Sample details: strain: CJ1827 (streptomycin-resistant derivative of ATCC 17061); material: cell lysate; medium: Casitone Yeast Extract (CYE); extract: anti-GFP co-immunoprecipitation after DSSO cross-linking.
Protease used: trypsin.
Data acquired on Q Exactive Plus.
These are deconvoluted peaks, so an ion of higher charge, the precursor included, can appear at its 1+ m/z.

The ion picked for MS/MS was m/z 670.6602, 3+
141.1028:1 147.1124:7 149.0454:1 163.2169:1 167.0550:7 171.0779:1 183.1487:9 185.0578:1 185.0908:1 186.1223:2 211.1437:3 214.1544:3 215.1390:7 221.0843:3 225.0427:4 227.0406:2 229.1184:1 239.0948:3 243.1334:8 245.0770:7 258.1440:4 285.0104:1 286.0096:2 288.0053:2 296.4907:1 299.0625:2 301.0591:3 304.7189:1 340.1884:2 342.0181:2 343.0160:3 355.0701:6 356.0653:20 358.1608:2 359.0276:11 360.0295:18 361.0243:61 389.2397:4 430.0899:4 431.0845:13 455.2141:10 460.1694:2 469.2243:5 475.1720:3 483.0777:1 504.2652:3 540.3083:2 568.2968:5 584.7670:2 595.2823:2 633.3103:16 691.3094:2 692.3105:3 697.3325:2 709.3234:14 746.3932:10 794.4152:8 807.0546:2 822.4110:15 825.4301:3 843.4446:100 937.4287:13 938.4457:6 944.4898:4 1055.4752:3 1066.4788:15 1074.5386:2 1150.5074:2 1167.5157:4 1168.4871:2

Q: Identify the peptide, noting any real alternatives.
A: AGIDHTNIDETPIEDLEK (confidence 99%)

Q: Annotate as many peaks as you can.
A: y7 at 843.4446, y5 at 633.3103, b10 at 1066.4788, b8 at 822.4110, b7 at 709.3234, b9 at 937.4287, y6 at 746.3932, internal PIED at 455.2141, internal PI-28 at 183.1487, a8 at 794.4152, internal IE at 243.1334, y1 at 147.1124, internal DE at 245.0770, internal IE-28 at 215.1390, b9^2 at 469.2243, internal PIEDL at 568.2968, b11 at 1167.5157, y8 at 944.4898, y3 at 389.2397, y2-18 at 258.1440, internal PI at 211.1437, y4 at 504.2652, y7-18 at 825.4301, a3 at 214.1544, b7-18 at 691.3094, internal IDE at 358.1608, b6 at 595.2823, internal PIE at 340.1884, b11-17 at 1150.5074, internal ID at 229.1184

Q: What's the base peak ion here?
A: What appears at m/z 843.4446 is y7, namely the last 7 residues (PIEDLEK), charge 1+.